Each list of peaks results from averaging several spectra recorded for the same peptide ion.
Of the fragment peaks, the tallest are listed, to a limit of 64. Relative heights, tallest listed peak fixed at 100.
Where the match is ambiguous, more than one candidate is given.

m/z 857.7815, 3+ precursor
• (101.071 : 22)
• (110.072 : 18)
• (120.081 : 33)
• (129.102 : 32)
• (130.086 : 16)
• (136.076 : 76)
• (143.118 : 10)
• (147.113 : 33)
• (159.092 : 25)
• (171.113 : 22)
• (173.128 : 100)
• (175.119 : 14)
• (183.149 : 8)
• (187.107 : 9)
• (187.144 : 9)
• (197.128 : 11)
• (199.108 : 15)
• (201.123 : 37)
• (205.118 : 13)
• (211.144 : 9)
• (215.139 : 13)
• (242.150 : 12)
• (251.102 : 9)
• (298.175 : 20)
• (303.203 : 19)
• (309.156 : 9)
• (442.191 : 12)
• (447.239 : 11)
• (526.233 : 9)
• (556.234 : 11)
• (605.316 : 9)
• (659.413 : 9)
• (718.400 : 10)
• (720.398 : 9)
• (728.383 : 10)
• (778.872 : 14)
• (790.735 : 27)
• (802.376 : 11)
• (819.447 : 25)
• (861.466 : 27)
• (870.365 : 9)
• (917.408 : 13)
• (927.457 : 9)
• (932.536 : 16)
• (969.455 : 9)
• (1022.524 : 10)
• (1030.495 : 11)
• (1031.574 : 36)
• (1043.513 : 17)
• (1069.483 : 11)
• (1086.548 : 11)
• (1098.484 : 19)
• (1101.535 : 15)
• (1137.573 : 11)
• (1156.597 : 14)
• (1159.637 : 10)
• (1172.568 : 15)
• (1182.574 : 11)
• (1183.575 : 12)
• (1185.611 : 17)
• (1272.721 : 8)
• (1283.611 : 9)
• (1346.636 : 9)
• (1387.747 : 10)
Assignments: 147.11 is y1 +K | 303.20 is y3 +GV | 659.41 is y6 +KLD | 861.47 is y8 +SD | 1031.57 is y10 +GI | 1159.64 is y11 +Q | 1272.72 is y12 +L | 1387.75 is y13 +D | 1137.57 is y20²⁺ | 201.12 is b2 +TV | 298.18 is b3 +P | 927.46 is b8 | 129.10 is y1-H2O | 130.09 is y1-NH3 | 173.13 is a2 | 101.07 is Q immonium | 159.09 is W immonium
First choice: TVPTLDNWQ[Oxidation]LDLQGISDKLDGVK
Confidence: 99%
Formula: C113H183N29O39
Monoisotopic mass: 2570.3228 Da
From protein: Histidinol-phosphate aminotransferase (hisC, P06986)
Position in protein: 126-148
Organism: Escherichia coli
Order not shown by the fragments: T1-V2, T4-W8, Q9-L10, G14-I15, S16-D17, K18-D20, G21-V22

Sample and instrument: The sample was obtained from Escherichia coli. How were the ions fragmented? By HCD.